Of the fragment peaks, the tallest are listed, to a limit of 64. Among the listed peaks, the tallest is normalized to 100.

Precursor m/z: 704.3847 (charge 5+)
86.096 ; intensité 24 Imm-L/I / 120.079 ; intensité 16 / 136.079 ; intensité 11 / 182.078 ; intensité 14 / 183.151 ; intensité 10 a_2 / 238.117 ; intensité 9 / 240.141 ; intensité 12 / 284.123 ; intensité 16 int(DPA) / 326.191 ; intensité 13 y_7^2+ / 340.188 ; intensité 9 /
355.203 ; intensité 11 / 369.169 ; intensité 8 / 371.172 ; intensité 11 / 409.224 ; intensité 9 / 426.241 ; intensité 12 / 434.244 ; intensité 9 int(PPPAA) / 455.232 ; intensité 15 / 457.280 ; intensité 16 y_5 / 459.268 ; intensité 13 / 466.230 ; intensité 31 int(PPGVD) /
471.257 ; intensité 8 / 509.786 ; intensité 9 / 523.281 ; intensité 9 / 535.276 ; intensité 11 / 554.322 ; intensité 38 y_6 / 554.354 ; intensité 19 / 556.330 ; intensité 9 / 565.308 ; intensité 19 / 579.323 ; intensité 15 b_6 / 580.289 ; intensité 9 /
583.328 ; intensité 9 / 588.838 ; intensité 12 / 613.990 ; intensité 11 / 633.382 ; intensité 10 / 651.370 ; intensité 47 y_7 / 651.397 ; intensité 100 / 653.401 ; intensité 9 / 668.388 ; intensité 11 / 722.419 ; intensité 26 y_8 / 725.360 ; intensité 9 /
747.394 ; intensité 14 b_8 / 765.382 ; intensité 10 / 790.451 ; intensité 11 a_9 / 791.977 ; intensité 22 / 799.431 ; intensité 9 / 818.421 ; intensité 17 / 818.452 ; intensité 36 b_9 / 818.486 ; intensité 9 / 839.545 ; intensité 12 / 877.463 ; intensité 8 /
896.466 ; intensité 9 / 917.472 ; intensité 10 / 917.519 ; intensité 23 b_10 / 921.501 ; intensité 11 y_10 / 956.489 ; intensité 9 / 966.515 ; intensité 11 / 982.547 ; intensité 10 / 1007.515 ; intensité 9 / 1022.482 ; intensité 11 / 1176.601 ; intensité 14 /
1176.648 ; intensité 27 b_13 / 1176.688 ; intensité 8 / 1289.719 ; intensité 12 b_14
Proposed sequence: LPPGVDPAAVTSALSPEGVLSIQAAPASAQAPPPAAAK
ID confidence: 0.90
Modified residues: none | Molecular formula: C157H257N41O50 | Monoisotopic mass: 3516.8828 Da | Cleavages seen: 11 of 37 | Organism: Homo sapiens | Measured neutral mass: 3516.887 Da

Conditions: The biological source of the sample is Homo sapiens. Deep one-shot shotgun proteome profiling of an adult human dermal fibroblast cell line using a two-meter monolithic silica C18 capillary column without prefractionation. Triplicate measurements were merged to build a customised protein database for a project on iPS cells. Protein digestion was performed with trypsin. Acquisition was done on TripleTOF 5600.